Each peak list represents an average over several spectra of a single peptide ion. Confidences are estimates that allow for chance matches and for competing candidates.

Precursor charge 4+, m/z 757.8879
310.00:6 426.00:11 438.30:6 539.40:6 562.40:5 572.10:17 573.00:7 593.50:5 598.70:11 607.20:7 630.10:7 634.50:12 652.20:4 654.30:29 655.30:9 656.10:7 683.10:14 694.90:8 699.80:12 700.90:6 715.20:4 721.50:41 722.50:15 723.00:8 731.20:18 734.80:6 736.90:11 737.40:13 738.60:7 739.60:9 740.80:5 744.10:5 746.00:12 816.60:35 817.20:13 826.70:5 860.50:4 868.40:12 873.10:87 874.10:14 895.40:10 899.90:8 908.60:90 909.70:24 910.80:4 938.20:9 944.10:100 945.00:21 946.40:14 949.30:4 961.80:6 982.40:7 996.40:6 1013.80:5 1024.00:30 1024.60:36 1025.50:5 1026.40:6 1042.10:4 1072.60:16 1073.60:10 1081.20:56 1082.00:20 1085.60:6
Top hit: SEKPLVTLNC[+57.0215]AALNESLLESELFGHEK (prob. 0.99)
Modifications: carbamidomethylation on C10; Theoretical neutral mass: 3027.5223 Da; Intensity explained: 56%; Taxon: Escherichia coli
Assignments:
| m/z | ion |
|---|---|
| 946.40 | y8 |
| 694.90 | y12^2 |
| 816.60 | y14^2 |
| 873.10 | y15^2 |
| 908.60 | y16^2 |
| 944.10 | y17^2 |
| 1024.00 | y18^2 |
| 683.10 | y18^3 |
| 1081.20 | y19^2 |
| 895.40 | y24^3 |
| 938.20 | y25^3 |
| 654.30 | b6 |
| 868.40 | b8 |
| 982.40 | b9 |
| 572.10 | b10^2 |
| 699.80 | b13^2 |
| 1042.10 | b19^2 |
| 1085.60 | b20^2 |
| 737.40 | b7-H2O |
| 655.30 | b6+i |
| 738.60 | b7-H2O+i |

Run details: The sample derives from Escherichia coli. How were the ions fragmented? By CID. Fragment m/z values are accurate only to about 0.5.